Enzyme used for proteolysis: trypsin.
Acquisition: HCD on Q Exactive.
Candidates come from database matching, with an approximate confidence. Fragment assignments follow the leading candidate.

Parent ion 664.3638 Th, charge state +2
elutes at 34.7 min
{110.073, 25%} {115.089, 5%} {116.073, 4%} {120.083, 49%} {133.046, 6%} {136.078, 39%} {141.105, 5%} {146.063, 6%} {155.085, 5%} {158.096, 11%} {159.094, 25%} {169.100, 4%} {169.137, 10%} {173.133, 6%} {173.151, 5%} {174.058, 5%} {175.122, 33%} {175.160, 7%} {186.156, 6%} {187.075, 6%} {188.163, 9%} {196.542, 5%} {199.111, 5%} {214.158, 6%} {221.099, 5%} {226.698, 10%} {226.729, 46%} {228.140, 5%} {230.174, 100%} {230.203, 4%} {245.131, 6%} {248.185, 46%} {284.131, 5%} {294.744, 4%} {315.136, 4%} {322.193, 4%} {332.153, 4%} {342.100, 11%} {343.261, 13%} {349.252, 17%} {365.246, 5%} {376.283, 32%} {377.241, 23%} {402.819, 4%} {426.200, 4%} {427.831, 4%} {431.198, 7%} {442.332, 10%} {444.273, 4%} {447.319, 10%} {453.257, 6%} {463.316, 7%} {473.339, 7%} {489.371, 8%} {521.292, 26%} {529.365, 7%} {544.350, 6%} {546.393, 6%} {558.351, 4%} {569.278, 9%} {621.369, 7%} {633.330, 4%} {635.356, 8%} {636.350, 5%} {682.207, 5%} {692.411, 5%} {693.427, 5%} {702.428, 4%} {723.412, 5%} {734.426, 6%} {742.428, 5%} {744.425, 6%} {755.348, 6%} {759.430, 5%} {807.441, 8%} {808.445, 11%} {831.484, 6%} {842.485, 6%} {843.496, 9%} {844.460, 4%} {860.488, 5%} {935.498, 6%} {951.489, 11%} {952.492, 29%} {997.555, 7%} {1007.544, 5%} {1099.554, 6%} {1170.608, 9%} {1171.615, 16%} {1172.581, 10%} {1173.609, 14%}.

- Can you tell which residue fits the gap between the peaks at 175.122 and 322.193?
  A gap of 147.071 fits phenylalanine (F), residue mass 147.068.

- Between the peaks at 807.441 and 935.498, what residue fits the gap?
  The difference is 128.057, which corresponds to glutamine (Q), residue mass 128.059.

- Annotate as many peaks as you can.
  120.083: F immonium
158.096: y1-NH3
175.122: y1
230.174: intact tag
315.136: internal ADQ
322.193: y2
349.252: a1
377.241: b1
431.198: internal PFAD
521.292: y4
621.369: b3
692.411: b4
807.441: b5
935.498: b6
951.489: y8

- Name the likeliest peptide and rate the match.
  [TMT6plex]-FPFADQAFR
Est. probability: 99%

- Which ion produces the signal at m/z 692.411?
  The m/z 692.411 peak is b4, meaning the first 4 residues (FPFA), charge 1+.

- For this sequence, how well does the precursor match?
  Against the calculated m/z of 664.3535, the error is +15.6 ppm.

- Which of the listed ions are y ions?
  y1, y2, y4 and y8.